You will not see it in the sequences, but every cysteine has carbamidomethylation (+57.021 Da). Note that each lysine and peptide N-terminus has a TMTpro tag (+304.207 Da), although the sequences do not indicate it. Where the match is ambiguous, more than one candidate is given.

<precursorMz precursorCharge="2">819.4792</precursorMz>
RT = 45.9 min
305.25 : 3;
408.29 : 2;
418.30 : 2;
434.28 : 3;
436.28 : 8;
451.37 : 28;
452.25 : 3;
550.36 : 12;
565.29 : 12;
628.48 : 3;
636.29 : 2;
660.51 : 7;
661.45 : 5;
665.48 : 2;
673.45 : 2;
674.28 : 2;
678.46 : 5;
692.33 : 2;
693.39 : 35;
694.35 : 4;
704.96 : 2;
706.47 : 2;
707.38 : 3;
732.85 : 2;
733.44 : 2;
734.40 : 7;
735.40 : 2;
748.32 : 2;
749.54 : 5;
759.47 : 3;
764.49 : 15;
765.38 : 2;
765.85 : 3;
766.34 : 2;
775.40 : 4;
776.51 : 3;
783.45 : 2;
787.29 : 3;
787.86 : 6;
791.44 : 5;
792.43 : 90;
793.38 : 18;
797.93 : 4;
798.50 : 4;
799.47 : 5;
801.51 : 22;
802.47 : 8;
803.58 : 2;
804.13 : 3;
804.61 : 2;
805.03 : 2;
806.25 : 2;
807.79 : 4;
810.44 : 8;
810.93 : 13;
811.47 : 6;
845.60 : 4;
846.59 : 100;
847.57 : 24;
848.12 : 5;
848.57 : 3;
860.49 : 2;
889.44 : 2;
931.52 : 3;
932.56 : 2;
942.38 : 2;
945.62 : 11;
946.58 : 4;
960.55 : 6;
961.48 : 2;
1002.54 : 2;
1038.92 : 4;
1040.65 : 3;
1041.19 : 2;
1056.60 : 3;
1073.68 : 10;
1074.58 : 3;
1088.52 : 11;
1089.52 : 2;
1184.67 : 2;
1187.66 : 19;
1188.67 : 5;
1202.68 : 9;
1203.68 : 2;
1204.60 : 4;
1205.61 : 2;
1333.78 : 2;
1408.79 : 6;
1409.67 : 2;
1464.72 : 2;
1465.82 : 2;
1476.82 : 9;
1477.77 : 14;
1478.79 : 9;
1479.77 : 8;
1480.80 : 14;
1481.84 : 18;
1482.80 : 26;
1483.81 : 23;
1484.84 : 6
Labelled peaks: 451.37: y1, 550.36: y2, 678.46: y3, 749.54: y4, 846.59: y5, 945.62: y6, 1073.68: y7, 1202.68: y8, 436.28: b1, 565.29: b2, 693.39: b3, 792.43: b4, 889.44: b5, 960.55: b6, 1088.52: b7, 1187.66: b8, 434.28: y1-NH3, 660.51: y3-H2O, 1056.60: y7-NH3, 1184.67: y8-H2O, 775.40: b4-NH3, 408.29: a1, 764.49: a4, 810.44: precursor-H2O^2, 452.25: y1 M+1, 694.35: b3 M+1, 793.38: b4 M+1, 847.57: y5 M+1, 946.58: y6 M+1, 961.48: b6 M+1, 1074.58: y7 M+1, 1089.52: b7 M+1, 1188.67: b8 M+1, 1203.68: y8 M+1
First choice: MEQVPAQVK
Confidence: confident, 99%
Modifications: only the fixed ones
Precursor mass error: -1.8 ppm
Bond coverage: 8 of 8
Protein: Threonylcarbamoyladenosine tRNA methylthiotransferase (CDKAL1, Q5VV42)
Location: 405-413
Order not shown by the fragments: none

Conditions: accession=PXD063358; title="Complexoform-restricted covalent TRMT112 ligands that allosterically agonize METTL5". Sample organism: Homo sapiens. Sample conditions: strain: Ramos; material: cells; extract: streptavidin enrichment of probe-labelled proteins (protein-directed ABPP); method: TMT multiplex, MS3, Orbitrap; multiplexed conditions: DMSO or competitors FWG-1A, FWG-1B, FWG-2A, FWG-2B (50 µM, 3 h) followed by alkyne probes FWG-3A, FWG-3B, FWG-4A, FWG-4B (10 µM, 1 h); fraction: 07. Cleaved with trypsin. Precursor fragmentation: CID. Fragment tolerance: 0.5 m/z.